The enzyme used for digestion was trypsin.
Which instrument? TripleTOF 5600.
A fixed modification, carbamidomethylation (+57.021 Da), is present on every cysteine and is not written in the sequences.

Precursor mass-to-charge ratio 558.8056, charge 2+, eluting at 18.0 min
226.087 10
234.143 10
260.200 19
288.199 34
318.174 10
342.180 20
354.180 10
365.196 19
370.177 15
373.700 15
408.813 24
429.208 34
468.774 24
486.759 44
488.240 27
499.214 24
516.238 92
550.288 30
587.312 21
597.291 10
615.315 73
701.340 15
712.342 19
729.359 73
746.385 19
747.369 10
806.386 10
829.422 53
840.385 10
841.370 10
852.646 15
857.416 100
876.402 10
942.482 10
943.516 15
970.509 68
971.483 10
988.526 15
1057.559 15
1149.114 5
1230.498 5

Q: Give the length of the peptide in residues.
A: It has 9 residues.

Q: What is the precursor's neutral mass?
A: First m/z − 1.00728, then × 2: 1115.597 Da.

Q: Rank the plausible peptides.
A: {"RETEVNQLK": "95%"}

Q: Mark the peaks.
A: 260.200 (y2) | 342.180 (int. VNQ) | 370.177 (b3-NH3) | 429.208 (b7++) | 499.214 (b4-NH3) | 516.238 (b4) | 550.288 (precursor-NH3++) | 597.291 (b5-H2O) | 615.315 (b5) | 712.342 (b6-NH3) | 729.359 (b6) | 829.422 (a7) | 840.385 (b7-NH3) | 857.416 (b7) | 942.482 (y8-H2O) | 970.509 (b8)

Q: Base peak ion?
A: At m/z 857.416: b7, corresponding to the first 7 residues (RETEVNQ), charge 1+.